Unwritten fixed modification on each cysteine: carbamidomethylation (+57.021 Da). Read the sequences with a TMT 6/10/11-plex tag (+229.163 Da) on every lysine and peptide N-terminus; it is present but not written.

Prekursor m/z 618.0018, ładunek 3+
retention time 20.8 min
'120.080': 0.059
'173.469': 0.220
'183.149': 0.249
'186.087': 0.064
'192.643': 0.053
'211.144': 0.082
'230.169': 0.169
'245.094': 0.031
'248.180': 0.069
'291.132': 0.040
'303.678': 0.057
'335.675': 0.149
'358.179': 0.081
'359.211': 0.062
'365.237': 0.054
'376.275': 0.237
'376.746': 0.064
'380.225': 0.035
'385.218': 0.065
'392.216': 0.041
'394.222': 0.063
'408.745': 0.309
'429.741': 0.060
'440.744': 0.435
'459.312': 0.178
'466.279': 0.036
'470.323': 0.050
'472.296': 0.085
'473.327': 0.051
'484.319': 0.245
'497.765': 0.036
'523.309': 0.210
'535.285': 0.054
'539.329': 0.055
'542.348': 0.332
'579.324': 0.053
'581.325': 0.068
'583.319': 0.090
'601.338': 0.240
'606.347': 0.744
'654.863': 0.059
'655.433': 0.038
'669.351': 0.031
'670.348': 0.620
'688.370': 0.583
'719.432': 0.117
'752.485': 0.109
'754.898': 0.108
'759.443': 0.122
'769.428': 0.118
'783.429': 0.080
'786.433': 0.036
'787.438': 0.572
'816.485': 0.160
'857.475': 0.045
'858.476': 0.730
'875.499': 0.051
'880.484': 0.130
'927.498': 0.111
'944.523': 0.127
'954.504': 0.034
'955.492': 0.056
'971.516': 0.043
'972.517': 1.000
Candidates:
* ELESVANPIM(ox)M(ox)K [near certain, 99%]
Modifications: oxidation on M10 and oxidation on M11; Formula: C74[13C]8H140N16[15N]2O25S2; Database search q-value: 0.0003; Source protein: Heat shock protein 70-like protein (CTHT_0007430, G0RYP6); Residues the ladder does not order: none
Assignments: 376.275 y(1), 523.309 y(2), 670.348 y(3), 335.675 y(3)^2, 783.429 y(4), 392.216 y(4)^2, 880.484 y(5), 440.744 y(5)^2, 497.765 y(6)^2, 359.211 b(1), 472.296 b(2), 601.338 b(3), 688.370 b(4), 787.438 b(5), 858.476 b(6), 972.517 b(7), 459.312 y(2)-64, 606.347 y(3)-64, 303.678 y(3)-64^2, 719.432 y(4)-64, 816.485 y(5)-64, 408.745 y(5)-64^2, 769.428 b(5)-18, 954.504 b(7)-18, 955.492 b(7)-17, 759.443 a(5), 944.523 a(7), 183.149 int PI-28, 186.087 int AN, 211.144 int PI, 358.179 int PIM(ox), 230.169 tag ion

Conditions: Source organism: Thermochaetoides thermophila. Conditions of this sample: strain: CGMCC 3.17990; material: mycelium; medium: CCM medium; time: 3 days growth; temperature: 30, 50 and 55 °C mixed in one TMT set; fraction: 17. Peptides were generated by digestion with trypsin. The measurements used Q Exactive Plus as the mass spectrometer and HCD for fragmentation.